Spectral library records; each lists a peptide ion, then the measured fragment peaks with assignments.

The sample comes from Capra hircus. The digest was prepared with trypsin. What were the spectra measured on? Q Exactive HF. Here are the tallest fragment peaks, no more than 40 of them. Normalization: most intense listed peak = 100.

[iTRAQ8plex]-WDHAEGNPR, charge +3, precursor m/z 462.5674
1. 110.071 100 = imm. H
2. 272.172 64 = y2
3. 255.145 33 = y2-NH3
4. 606.316 32 = b2
5. 643.317 29 = y6
6. 419.252 27
7. 175.119 23 = y1
8. 572.277 17 = y5
9. 153.108 16
10. 443.235 15 = y4
11. 550.291 14
12. 104.053 13
13. 358.194 10
14. 372.193 10 = b3^2
15. 130.065 9
16. 159.106 9
17. 349.187 8
18. 160.087 8
19. 147.109 8
20. 203.184 8
21. 158.093 8 = y1-NH3
22. 201.182 7
23. 159.089 7 = imm. W
24. 491.289 6 = b1
25. 338.691 6
26. 140.082 6
27. 112.087 6 = imm. R-NH3
28. 225.099 5 = internal-DH-CO
29. 141.093 5
30. 305.210 5
31. 374.210 5
32. 780.382 5 = y7
33. 145.101 5
34. 209.103 5 = internal-HA
35. 212.140 4
36. 253.094 4 = internal-DH
37. 227.434 4
38. 139.087 4
39. 522.298 4
40. 363.185 4 = b3-H2O^2
Reliability: almost certain

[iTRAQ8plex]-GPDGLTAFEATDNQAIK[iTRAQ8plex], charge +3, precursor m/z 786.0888
1. 451.315 100 = y1
2. 916.501 65 = b7
3. 631.332 53 = b4
4. 414.230 50
5. 564.399 49 = y2
6. 574.309 41 = b3
7. 744.416 41 = b5
8. 362.231 41 = b1
9. 827.453 41 = b6-H2O
10. 201.183 41
11. 635.436 40 = y3
12. 163.111 36
13. 449.749 34
14. 219.193 32
15. 845.465 31 = b6
16. 145.100 24
17. 277.119 23 = internal-FE
18. 189.090 23
19. 203.184 22
20. 147.109 22
21. 898.490 19 = b7-H2O
22. 305.209 19 = whole tag
23. 221.194 19
24. 369.205 19
25. 1063.571 18 = b8
26. 716.421 17 = a5
27. 423.235 16
28. 1192.612 15 = b9
29. 205.190 14
30. 173.092 12 = internal-TA
31. 143.110 12
32. 102.055 12 = imm. E
33. 223.201 12
34. 191.118 12
35. 141.091 11
36. 252.143 11
37. 348.155 11 = internal-AFE
38. 243.109 10 = internal-NQ
39. 181.122 10
40. 801.444 10
Reliability: almost certain

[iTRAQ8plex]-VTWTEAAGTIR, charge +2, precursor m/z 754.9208
1. 1204.633 100
2. 1105.565 95 = y10
3. 404.278 64 = b1
4. 175.119 57 = y1
5. 588.347 43 = y6
6. 1004.515 36 = y9
7. 818.437 31 = y8
8. 201.182 28
9. 147.109 25
10. 305.209 23
11. 203.184 19
12. 1061.535 19
13. 145.101 18
14. 304.225 18
15. 717.390 17 = y7
16. 1362.733 17
17. 1366.734 17
18. 1160.613 16
19. 159.090 16 = imm. W
20. 141.091 15
21. 376.283 15 = a1
22. 1186.623 12
23. 487.314 11 = b2-H2O
24. 219.193 11
25. 271.178 11 = y2-NH3
26. 505.327 10 = b2
27. 288.203 10 = y2
28. 163.111 10
29. 205.191 10
30. 517.311 9 = y5
31. 149.117 9
32. 1368.747 9
33. 130.065 9
34. 139.087 9
35. 288.135 9 = internal-TW
36. 921.484 9
37. 143.110 8
38. 159.107 8
39. 1360.730 8
40. 302.136 8 = internal-TEA
Reliability: almost certain